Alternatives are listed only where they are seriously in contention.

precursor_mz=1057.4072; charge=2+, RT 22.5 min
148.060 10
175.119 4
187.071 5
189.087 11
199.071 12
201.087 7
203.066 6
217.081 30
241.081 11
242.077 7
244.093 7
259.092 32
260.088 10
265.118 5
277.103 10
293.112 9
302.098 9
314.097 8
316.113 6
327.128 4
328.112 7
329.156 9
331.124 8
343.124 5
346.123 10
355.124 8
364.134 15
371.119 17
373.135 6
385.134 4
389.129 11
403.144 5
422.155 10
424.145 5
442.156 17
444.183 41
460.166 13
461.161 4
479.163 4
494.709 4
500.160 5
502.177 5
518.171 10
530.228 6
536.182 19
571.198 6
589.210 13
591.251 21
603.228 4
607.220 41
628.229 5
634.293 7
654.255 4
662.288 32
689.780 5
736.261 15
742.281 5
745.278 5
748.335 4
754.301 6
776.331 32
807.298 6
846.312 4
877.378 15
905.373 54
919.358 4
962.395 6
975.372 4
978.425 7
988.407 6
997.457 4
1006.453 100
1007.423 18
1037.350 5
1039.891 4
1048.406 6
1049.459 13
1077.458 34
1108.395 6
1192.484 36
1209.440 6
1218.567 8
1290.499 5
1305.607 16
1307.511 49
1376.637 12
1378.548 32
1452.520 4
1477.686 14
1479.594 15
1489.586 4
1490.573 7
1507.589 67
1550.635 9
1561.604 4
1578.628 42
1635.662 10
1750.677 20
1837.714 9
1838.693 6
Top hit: RD(+57.02)DFANETADDAEAGDSEE
Est. probability: 40%
Alternatives: (+57.02)-RDDFANETADDAEAGDSEE, 20%; RDD(+57.02)FANETADDAEAGDSEE, 5%
Assignments (top candidate): 148.06 [y1]; 187.07 [int(AD)]; 189.09 [int(SE-CO)]; 199.07 [int(SE-H2O)]; 201.09 [int(AE)]; 203.07 [int(DS)]; 217.08 [int(SE)]; 242.08 [int(GDS-H2O)]; 244.09 [int(NE)]; 259.09 [y2-H2O]; 260.09 [int(GDS)]; 277.10 [y2]; 302.10 [int(ADD)]; 316.11 [int(DAE)]; 329.16 [b2]; 331.12 [int(AGDS)]; 346.12 [y3-H2O]; 364.13 [y3]; 373.14 [int(ADDA)]; 389.13 [int(GDSE)]; 403.14 [int(TADD)]; 444.18 [b3]; 479.16 [y4]; 518.17 [y5-H2O]; 530.23 [b9-H2O++]; 536.18 [y5]; 589.21 [y6-H2O]; 591.25 [b4]; 607.22 [y6]; 634.29 [a5]; 654.26 [b11++]; 662.29 [b5]; 689.78 [b12++]; 736.26 [y7]; 748.34 [a6]; 754.30 [b13++]; 776.33 [b6]; 807.30 [y8]; 877.38 [a7]; 905.37 [b7]; 919.36 [b17++]; 975.37 [b18-NH3++]; 988.41 [b8-H2O]; 1037.35 [y10]; 1048.41 [precursor-H2O++]; 1049.46 [a9]; 1077.46 [b9]; 1108.40 [y11]; 1192.48 [b10]; 1209.44 [y12]; 1307.51 [b11]; 1378.55 [b12]; 1452.52 [y14]; 1479.59 [a13]; 1489.59 [b13-H2O]; 1490.57 [b13-NH3]; 1507.59 [b13]; 1550.64 [a14]; 1561.60 [b14-NH3]; 1578.63 [b14]; 1635.66 [b15]; 1750.68 [b16]; 1837.71 [b17]

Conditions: The protease used was trypsin. Fragmentation type: HCD.